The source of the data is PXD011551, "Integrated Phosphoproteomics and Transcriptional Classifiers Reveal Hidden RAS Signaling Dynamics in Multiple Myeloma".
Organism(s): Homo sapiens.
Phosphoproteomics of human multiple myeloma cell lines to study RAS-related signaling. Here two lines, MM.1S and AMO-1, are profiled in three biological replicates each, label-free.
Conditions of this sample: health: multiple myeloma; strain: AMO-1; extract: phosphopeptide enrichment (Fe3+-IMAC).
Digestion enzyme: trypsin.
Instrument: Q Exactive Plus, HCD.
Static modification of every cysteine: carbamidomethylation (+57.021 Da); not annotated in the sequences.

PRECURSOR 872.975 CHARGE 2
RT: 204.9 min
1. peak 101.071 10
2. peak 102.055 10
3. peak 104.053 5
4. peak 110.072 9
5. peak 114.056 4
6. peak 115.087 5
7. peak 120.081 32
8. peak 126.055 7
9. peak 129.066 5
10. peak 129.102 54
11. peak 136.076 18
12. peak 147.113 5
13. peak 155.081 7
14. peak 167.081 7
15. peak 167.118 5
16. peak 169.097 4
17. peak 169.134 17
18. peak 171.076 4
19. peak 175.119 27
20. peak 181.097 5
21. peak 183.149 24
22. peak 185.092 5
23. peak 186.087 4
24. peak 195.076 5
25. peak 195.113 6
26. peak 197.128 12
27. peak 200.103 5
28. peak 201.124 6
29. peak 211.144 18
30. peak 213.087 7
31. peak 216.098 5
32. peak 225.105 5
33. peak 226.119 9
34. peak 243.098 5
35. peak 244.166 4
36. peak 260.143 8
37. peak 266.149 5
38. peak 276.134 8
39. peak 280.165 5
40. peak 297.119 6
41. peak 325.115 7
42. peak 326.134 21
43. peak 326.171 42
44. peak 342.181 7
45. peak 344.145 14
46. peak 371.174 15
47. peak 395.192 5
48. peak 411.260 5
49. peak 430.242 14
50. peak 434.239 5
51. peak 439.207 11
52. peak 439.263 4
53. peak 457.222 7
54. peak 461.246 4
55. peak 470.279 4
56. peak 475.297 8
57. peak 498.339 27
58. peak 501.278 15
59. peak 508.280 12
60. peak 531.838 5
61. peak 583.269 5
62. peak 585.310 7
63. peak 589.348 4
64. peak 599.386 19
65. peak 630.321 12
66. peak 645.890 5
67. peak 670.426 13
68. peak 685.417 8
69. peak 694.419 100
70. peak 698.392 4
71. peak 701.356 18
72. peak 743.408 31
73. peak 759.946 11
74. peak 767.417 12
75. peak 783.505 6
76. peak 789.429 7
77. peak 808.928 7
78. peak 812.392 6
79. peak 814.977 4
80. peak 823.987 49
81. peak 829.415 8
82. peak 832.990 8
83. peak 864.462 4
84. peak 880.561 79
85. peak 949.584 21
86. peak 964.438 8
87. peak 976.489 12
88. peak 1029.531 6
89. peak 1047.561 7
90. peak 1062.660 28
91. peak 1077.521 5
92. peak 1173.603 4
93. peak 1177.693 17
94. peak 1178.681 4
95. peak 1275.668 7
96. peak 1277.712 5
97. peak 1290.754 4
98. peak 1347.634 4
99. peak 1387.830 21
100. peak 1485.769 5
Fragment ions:
175.119 → y1 +R
498.339 → y4 +PII
599.386 → y5 +T
670.426 → y6 +A
783.505 → y7 +L
880.561 → y8 +P
1047.561 → y9 +S(ph)
1275.668 → y11 +DL
743.408 → y13^2 +PL
808.928 → y14^2 +M
260.143 → b2 +KM
470.279 → b4 +PL
585.310 → b5 +D
698.392 → b6 +L
949.584 → y9-98
475.297 → y9-98^2
1062.660 → y10-98
531.838 → y10-98^2
1177.693 → y11-98
589.348 → y11-98^2
645.890 → y12-98^2
1387.830 → y13-98
694.419 → y13-98^2
759.946 → y14-98^2
767.417 → b7-98
823.987 → prec-98^2
864.462 → prec-17^2
183.149 → int. PL-28
211.144 → int. PL
326.171 → int. PLD
104.053 → immonium M
Best candidate: KMPLDLS(ph)PLATPIIR
Assignment confidence: 0.99
PTMs: phosphorylation on S7
Calculated monoisotopic mass: 1743.9358 Da
Backbone bonds with an ion: 11 of 14
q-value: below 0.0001
Taxon: Homo sapiens
Neutral mass: 1743.935 Da
Order not fixed by the main ion series: P3-L4, P12-I14